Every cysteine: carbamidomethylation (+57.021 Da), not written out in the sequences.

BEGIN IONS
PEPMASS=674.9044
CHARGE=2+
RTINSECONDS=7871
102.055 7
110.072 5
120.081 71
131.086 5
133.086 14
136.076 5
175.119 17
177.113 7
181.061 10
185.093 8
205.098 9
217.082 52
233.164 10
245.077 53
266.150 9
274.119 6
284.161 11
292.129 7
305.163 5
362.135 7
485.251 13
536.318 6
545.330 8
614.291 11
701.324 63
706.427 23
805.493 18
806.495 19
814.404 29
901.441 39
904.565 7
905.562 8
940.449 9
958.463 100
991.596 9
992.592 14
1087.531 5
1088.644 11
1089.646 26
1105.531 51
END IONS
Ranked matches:
1. FLPSVVGIVVYR, good
Mods: none; Intensity explained: 25%; Bonds covered: 7 of 11; Precursor neutral mass: 1347.794 Da; Specificity: one end was not made by the enzyme; Order not fixed by the main ion series: F1-L2, G7-I8, V9-Y11
Peaks accounted for: 120.081 [imm. F], 136.076 [imm. Y], 175.119 [y1], 233.164 [a2], 266.150 [int. PSV-H2O], 284.161 [int. PSV], 536.318 [y4], 706.427 [y6], 805.493 [y7], 904.565 [y8], 991.596 [y9], 1088.644 [y10]

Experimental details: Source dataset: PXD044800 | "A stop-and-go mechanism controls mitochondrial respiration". The analysed material came from Saccharomyces cerevisiae. Mitochondria solubilised in digitonin for blue-native PAGE slices, or in Laemmli buffer for SDS-PAGE sections; in-gel tryptic digestion; nano-LC C18 reversed phase; Orbitrap Exploris 480, positive mode, data-dependent HCD MS/MS, label-free. Proteolysis was carried out with trypsin. Instrument | Orbitrap Exploris 480.